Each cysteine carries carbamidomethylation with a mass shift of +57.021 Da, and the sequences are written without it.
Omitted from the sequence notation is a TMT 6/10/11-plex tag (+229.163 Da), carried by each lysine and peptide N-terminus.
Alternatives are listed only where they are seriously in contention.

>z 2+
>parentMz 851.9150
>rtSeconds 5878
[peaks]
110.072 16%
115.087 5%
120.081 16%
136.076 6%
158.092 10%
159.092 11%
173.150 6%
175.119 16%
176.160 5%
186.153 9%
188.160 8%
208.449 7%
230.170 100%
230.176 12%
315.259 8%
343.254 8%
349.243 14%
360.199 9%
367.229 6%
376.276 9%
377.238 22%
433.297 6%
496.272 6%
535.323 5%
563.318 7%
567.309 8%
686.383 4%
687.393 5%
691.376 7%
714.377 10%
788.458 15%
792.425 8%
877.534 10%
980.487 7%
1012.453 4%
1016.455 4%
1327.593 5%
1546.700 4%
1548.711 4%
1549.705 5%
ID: FWQTMGFSEQGR
Probability: 99%
Modified residues: only the fixed ones
Formula: C74[13C]4H112N19[15N]O21S
Theoretical neutral mass: 1701.8136 Da
Error: +1.1 ppm
Bond coverage: 7 of 11
Protein's organism: Homo sapiens
Precursor neutral mass: 1701.815 Da
Order not shown by the fragments: M5-G6, F7-E9, Q10-G11
Peak identities: 120.081 immonium F, 158.092 y1-NH3, 159.092 immonium W, 175.119 y1, 230.170 tag ion, 349.243 a1, 360.199 y3, 377.238 b1, 535.323 a2, 563.318 b2, 691.376 b3, 792.425 b4, 980.487 b6, 1012.453 y9

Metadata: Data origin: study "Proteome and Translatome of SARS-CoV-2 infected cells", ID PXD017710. The analysed material came from Homo sapiens. Sample conditions: run type: fraction series; material: cells; fraction: 7. Proteins were subjected to digestion with trypsin. The mass spectrometer used was Q Exactive HF, with HCD as the fragmentation method.